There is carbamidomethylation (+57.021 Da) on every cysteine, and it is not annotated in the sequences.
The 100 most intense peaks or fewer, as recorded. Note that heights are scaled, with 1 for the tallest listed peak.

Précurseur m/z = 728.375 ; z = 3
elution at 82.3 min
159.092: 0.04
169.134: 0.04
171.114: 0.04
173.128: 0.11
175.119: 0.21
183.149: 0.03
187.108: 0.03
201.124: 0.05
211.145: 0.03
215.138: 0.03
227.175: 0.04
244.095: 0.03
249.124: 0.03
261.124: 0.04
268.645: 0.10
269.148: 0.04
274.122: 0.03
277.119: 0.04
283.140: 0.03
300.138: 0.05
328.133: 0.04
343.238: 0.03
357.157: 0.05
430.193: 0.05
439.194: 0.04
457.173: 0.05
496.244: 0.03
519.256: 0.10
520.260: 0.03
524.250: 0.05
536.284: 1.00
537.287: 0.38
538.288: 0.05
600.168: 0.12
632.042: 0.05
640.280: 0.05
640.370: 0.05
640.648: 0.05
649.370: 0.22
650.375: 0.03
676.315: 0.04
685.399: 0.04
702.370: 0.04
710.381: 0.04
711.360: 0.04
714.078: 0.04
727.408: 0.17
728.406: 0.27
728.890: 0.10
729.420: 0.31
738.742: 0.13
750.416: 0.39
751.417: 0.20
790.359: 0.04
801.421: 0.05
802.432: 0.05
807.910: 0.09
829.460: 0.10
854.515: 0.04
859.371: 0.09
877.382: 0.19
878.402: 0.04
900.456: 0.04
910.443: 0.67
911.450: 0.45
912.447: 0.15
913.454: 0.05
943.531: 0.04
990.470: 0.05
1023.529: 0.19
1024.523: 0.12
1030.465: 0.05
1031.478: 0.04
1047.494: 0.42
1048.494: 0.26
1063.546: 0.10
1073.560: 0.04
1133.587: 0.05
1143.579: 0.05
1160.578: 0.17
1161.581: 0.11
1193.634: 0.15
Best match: YPIACANSIGLLCTIPYTR (very high)
PTMs: only the fixed ones | Elemental formula: C97H155N25O28S2 | Explained intensity: 69% | Cleavages seen: 12 of 18 | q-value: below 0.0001 | Residues whose order the peaks leave open: Y1-P2, I3-A6, P16-T18
Fragment matches: 171.114 (int IG), 173.128 (int SI-CO), 175.119 (y1), 183.149 (int PI-CO), 201.124 (int SI), 211.145 (int PI), 215.138 (int TI), 227.175 (int LL), 261.124 (b2), 268.645 (y4 2+), 269.148 (y4 2+ 13C), 274.122 (int LC), 519.256 (y4-NH3), 520.260 (y4-NH3 13C), 536.284 (y4), 537.287 (y4 13C), 538.288 (y4 13C2), 649.370 (y5), 650.375 (y5 13C), 676.315 (b6), 750.416 (y6), 751.417 (y6 13C), 790.359 (b7), 859.371 (b8-H2O), 877.382 (b8), 910.443 (y7), 911.450 (y7 13C), 912.447 (y7 13C2), 913.454 (y7 13C3), 990.470 (b9), 1023.529 (y8), 1024.523 (y8 13C), 1030.465 (b10-NH3), 1047.494 (b10), 1048.494 (b10 13C), 1160.578 (b11), 1161.581 (b11 13C), 1193.634 (y10)

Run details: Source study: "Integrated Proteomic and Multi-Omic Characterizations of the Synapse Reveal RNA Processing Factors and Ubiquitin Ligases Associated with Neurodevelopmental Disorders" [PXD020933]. Species in the dataset: Homo sapiens and Mus musculus. Digest: trypsin. Fragment spectra were generated by HCD and measured on Q Exactive.